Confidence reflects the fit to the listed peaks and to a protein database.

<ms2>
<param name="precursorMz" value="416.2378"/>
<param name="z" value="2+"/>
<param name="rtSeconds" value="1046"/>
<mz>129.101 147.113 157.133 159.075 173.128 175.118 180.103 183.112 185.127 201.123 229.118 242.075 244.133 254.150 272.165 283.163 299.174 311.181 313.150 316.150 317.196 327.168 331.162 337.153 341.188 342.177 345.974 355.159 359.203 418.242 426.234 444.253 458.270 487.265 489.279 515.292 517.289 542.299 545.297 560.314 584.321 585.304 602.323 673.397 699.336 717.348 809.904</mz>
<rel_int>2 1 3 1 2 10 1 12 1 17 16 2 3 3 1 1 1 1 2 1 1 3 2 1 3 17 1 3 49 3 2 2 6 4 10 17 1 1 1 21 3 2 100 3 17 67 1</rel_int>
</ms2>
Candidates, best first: {"ASIAATAAR": "99%"}
PTMs: none; Elemental formula: C34H62N12O12; Calculated monoisotopic mass: 830.4610 Da; Precursor mass error: +0.0 ppm; Intensity explained: 17%; Source protein: RNA helicase (Dmel\CG7878, Q7K4L8); Protein positions: 216-224; Neutral mass: 830.461 Da; Stretches of unproven order: A1-S2
Marked peaks: 159.075 = b2 | 175.118 = y1 | 254.150 = b3-H2O | 272.165 = b3 | 317.196 = y3 | 418.242 = y4 | 489.279 = y5 | 515.292 = b6 | 542.299 = y6-H2O | 560.314 = y6 | 673.397 = y7

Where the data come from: The sample comes from Drosophila melanogaster. Experimental condition: strain: S2 cells; material: nuclear extract; extract: immunoprecipitation eluate. The enzyme used for digestion was trypsin. Instrument used: Orbitrap Fusion Lumos.